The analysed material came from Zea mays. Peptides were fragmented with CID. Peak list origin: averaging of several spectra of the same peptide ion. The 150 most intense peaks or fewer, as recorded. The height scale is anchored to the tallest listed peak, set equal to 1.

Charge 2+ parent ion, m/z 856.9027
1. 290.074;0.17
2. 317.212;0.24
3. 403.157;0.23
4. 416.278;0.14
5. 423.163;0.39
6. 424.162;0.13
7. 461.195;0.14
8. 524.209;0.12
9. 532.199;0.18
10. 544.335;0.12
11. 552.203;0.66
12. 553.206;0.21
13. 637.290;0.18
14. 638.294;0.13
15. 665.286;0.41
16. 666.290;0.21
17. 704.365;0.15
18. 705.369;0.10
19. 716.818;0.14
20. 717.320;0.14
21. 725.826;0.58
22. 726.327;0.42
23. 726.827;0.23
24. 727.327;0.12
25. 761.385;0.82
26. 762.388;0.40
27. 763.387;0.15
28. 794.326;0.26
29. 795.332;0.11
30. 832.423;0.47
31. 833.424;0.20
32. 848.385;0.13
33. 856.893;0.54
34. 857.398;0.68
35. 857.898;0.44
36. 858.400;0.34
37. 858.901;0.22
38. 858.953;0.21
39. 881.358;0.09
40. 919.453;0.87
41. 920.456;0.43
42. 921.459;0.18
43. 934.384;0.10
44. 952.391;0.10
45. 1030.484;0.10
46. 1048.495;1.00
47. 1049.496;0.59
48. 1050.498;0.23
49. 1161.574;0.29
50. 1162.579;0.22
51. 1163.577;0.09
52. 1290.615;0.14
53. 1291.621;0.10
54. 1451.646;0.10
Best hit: YVC(cam)EIESAGC(cam)QVGLK 99%
Modified residues: carbamidomethylation on C3 and carbamidomethylation on C10
Share of listed intensity explained: 95%
Cleavages seen: 11 of 14
Order not fixed by the main ion series: Y1-V2, G13-K15
Matched peaks: 317.21 is y3, 416.28 is y4, 544.34 is y5, 704.37 is y6, 761.39 is y7, 832.42 is y8, 919.45 is y9, 1048.50 is y10, 1161.57 is y11, 1290.62 is y12, 725.83 is y13^2, 423.16 is b3, 552.20 is b4, 665.29 is b5, 794.33 is b6, 881.36 is b7, 952.39 is b8, 1030.48 is y10-H2O, 716.82 is y13-H2O^2, 934.38 is b8-H2O, 524.21 is a4, 637.29 is a5, 856.89 is prec^2, 290.07 is C(cam)E internal, 403.16 is C(cam)EI internal, 532.20 is C(cam)EIE internal, 424.16 is b3 M+1, 553.21 is b4 M+1, 638.29 is a5 M+1, 666.29 is b5 M+1, 705.37 is y6 M+1, 717.32 is y13-H2O^2 M+1, 726.33 is y13^2 M+1, 726.83 is y13^2 M+2, 727.33 is y13^2 M+3, 762.39 is y7 M+1, 763.39 is y7 M+2, 795.33 is b6 M+1, 833.42 is y8 M+1, 857.40 is prec^2 M+1, 857.90 is prec^2 M+2, 858.40 is prec^2 M+3, 920.46 is y9 M+1, 921.46 is y9 M+2, 1049.50 is y10 M+1, 1050.50 is y10 M+2, 1162.58 is y11 M+1, 1163.58 is y11 M+2, 1291.62 is y12 M+1